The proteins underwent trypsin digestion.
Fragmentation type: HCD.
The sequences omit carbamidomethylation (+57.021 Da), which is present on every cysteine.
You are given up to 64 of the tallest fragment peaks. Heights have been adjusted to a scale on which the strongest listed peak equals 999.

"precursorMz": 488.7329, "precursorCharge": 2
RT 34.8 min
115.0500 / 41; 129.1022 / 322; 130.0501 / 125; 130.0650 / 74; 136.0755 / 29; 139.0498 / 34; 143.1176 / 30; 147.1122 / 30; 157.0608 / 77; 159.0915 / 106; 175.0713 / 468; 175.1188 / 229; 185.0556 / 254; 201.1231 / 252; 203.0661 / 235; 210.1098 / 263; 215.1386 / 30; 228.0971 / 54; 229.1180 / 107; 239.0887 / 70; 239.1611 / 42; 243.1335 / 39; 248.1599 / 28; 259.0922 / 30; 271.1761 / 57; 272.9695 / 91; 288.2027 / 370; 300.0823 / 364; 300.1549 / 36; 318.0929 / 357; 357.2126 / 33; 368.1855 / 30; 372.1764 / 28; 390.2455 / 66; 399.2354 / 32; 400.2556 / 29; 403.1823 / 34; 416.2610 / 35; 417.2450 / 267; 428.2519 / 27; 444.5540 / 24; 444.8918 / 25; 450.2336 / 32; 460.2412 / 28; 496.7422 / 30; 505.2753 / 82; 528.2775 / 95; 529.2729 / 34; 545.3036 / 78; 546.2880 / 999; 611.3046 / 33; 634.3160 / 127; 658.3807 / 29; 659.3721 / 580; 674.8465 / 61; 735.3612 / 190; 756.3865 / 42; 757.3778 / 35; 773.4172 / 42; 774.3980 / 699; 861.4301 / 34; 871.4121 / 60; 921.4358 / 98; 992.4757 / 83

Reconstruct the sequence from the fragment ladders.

Precursor m/z 488.7329, charge 2+, neutral mass 975.451 Da.

The y ladder begins at 19.018 (water plus a proton) and is read from the C-terminus:
y1 175.1188: +156.1010 = R
y2 288.2027: +113.0839 = L/I
y3 417.2450: +129.0423 = maybe E
y4 546.2880: +129.0430 = E
y5 659.3721: +113.0841 = L/I
y6 774.3980: +115.0259 = D
y7 861.4301: +87.0321 = S
MH+ minus the last y ion: 115.03 = D

b series, reading in from the N-terminus, initial value a proton (1.007):
b2 203.0661: +202.0588 = possibly A + M, or D + S (order not shown)
b3 318.0929: +115.0268 = D

Result: DSDLE[129.0423 Da]LR, incomplete where a mass is shown. Read L as L or I.

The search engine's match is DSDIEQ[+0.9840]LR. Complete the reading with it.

- Q[+0.9840]: calculated 129.043, observed 129.0423
Its calculated mass is 975.451 Da, and the precursor gives 975.451.

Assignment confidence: high, 99%
Peak annotations: 175.1188 y1, 288.2027 y2, 417.2450 y3, 546.2880 y4, 659.3721 y5, 774.3980 y6, 861.4301 y7, 203.0661 b2, 318.0929 b3, 271.1761 y2-NH3, 399.2354 y3-H2O, 528.2775 y4-H2O, 756.3865 y6-H2O, 757.3778 y6-NH3, 185.0556 b2-H2O, 300.0823 b3-H2O, 175.0713 a2, 201.1231 DI-CO internal, 215.1386 IE-CO internal, 229.1180 DI internal, 243.1335 IE internal, 259.0922 EQ[+0.9840] internal, 372.1764 IEQ[+0.9840] internal